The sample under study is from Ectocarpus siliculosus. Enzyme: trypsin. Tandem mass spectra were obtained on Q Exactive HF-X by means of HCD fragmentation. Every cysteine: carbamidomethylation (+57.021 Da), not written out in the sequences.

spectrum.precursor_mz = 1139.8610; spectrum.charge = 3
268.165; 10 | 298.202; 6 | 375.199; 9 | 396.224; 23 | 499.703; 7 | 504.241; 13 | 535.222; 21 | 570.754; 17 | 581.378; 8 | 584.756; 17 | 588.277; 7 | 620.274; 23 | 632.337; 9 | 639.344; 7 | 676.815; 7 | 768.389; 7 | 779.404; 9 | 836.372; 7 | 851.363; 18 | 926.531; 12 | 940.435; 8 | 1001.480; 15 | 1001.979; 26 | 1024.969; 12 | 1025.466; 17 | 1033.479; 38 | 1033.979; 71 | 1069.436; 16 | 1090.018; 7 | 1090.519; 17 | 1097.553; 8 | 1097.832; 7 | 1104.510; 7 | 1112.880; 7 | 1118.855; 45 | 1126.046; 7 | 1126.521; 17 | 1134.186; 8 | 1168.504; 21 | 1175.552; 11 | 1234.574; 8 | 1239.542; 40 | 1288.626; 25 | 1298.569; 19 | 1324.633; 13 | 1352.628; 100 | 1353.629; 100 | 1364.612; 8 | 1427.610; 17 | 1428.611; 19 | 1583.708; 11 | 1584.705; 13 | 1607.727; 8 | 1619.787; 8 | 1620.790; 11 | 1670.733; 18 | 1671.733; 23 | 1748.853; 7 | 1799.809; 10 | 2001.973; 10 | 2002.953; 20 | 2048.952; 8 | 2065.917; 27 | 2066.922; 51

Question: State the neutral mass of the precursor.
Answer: The expression (m/z − 1.00728) × 3 evaluates to 3416.561 Da.

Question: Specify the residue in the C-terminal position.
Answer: Lysine, K.

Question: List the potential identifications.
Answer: GRGGSTGYDM[Oxidation]AVALPGLQSGVEGDAEM[Oxidation]FKENNK
Confidence: 99%

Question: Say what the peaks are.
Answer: 268.165 int LPG; 375.199 y3; 396.224 int PGLQ; 499.703 b10²⁺; 504.241 y4; 535.222 b11²⁺; 584.756 b12²⁺; 620.274 b13²⁺; 632.337 y5; 676.815 b14²⁺; 779.404 y6; 851.363 b9; 1001.480 y19-CH4SO²⁺; 1001.979 y19-CH4SO²⁺ iso1; 1024.969 y19-NH3²⁺; 1025.466 y19-NH3²⁺ iso1; 1033.479 y19²⁺; 1033.979 y19²⁺ iso1; 1069.436 b11; 1090.018 y20²⁺; 1104.510 b12-CH4SO; 1126.521 y9; 1134.186 precursor-NH3³⁺; 1168.504 b12; 1175.552 b13-CH4SO; 1234.574 y11-CH4SO; 1239.542 b13; 1288.626 b14-CH4SO; 1298.569 y11; 1324.633 a14; 1352.628 b14; 1353.629 b14 iso1; 1427.610 y12; 1428.611 y12 iso1; 1583.708 y14; 1584.705 y14 iso1; 1619.787 b17; 1620.790 b17 iso1; 1670.733 y15; 1671.733 y15 iso1

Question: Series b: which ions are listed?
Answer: b9, b10, b11, b12, b13, b14 and b17.